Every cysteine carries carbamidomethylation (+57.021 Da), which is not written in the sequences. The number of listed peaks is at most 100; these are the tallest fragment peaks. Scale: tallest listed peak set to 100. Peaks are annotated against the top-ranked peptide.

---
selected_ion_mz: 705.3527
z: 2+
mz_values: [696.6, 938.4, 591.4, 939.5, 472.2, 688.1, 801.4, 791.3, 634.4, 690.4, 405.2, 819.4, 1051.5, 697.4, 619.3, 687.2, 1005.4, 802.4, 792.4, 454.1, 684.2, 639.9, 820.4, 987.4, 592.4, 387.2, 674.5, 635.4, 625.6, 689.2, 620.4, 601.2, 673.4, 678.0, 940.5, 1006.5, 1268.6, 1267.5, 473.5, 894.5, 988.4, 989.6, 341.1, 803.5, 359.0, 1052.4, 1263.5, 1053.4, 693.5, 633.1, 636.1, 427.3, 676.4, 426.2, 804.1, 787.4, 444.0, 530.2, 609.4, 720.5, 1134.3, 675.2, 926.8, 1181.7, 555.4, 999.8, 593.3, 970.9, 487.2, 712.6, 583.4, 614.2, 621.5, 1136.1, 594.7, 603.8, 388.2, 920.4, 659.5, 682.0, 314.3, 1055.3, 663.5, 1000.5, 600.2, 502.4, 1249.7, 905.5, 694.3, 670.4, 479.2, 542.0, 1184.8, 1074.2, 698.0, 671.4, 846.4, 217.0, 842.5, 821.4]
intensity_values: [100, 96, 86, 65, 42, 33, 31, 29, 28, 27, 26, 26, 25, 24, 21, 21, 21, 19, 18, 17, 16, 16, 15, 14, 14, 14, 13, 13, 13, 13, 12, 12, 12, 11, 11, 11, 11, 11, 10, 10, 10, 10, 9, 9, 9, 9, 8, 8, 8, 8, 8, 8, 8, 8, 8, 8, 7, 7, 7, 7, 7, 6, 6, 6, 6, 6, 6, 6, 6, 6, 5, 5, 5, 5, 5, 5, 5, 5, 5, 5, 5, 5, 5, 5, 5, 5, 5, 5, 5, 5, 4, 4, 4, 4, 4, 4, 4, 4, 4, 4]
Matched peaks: 405.2 -> y3+, 591.4 -> y4+, 690.4 -> y5+, 791.3 -> y6+, 938.4 -> y7+, 1051.5 -> y8+, 1267.5 -> y10+, 634.4 -> y10++, 359.0 -> b4+, 472.2 -> b5+, 619.3 -> b6+, 819.4 -> b8+, 1005.4 -> b9+, 1263.5 -> b11+, 673.4 -> y5-NH3+, 920.4 -> y7-H2O+, 1249.7 -> y10-H2O+, 341.1 -> b4-H2O+, 601.2 -> b6-H2O+, 801.4 -> b8-H2O+, 987.4 -> b9-H2O+, 387.2 -> y3-H2O+ or y6-H2O++, 696.6 -> parent-H2O++, 592.4 -> y4+ iso1, 792.4 -> y6+ iso1, 802.4 -> b8-H2O+ iso1, 820.4 -> b8+ iso1, 939.5 -> y7+ iso1, 988.4 -> b9-H2O+ iso1, 1006.5 -> b9+ iso1, 1052.4 -> y8+ iso1
Candidates:
* AASEIFTVWEEK	99%
Calculated mass: 1408.6874 Da
Mass error: +2.4 ppm
Intensity explained: 60%
Neutral mass: 1408.691 Da
Order not shown by the fragments: S3-E4

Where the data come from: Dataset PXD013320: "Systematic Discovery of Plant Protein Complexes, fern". Sampled organism(s): Ceratopteris richardii. The sample: run type: fraction series; material: frond extract; extract: native extract, size exclusion chromatography. Protease for the digest: trypsin. Instrument of acquisition: Orbitrap Fusion. MS2 resolution: low (0.5 m/z tolerance).